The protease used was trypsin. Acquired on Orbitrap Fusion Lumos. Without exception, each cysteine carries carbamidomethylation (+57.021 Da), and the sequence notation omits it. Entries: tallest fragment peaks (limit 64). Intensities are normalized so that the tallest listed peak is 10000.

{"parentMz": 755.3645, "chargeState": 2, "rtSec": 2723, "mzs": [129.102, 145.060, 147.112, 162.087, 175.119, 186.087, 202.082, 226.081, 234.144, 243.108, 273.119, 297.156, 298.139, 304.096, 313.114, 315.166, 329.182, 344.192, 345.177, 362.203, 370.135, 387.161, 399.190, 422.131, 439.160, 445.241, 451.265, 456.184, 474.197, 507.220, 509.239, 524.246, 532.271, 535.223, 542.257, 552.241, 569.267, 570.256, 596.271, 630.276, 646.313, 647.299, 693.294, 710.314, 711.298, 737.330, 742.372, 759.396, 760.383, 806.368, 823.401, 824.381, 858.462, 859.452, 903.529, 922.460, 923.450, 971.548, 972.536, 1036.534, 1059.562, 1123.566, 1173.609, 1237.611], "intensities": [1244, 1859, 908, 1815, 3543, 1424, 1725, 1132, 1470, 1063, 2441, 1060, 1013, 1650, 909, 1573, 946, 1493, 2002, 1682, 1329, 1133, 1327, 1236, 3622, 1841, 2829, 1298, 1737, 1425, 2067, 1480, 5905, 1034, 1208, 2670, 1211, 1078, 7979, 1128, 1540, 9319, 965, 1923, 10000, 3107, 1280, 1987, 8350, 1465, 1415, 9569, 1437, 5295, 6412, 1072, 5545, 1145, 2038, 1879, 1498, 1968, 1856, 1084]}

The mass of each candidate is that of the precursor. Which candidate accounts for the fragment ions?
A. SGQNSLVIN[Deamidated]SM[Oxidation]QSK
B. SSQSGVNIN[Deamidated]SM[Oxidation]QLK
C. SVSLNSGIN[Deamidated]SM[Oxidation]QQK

Final answer: A, SGQNSLVIN[Deamidated]SM[Oxidation]QSK.

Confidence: confident, 98%
Fragment annotation: 147.112 y_1; 234.144 y_2; 362.203 y_3; 509.239 y_4; 596.271 y_5; 711.298 y_6; 824.381 y_7; 923.450 y_8; 1036.534 y_9; 1123.566 y_10; 1237.611 y_11; 145.060 b_2; 273.119 b_3; 387.161 b_4; 474.197 b_5; 129.102 y_1-18; 344.192 y_3-18; 345.177 y_3-17; 445.241 y_4-64; 532.271 y_5-64; 647.299 y_6-64; 693.294 y_6-18; 760.383 y_7-64; 806.368 y_7-18; 859.452 y_8-64; 972.536 y_9-64; 1059.562 y_10-64; 1173.609 y_11-64; 370.135 b_4-17; 456.184 b_5-18; 569.267 b_6-18; 570.256 b_6-17; 297.156 NSL-18 internal; 315.166 NSL internal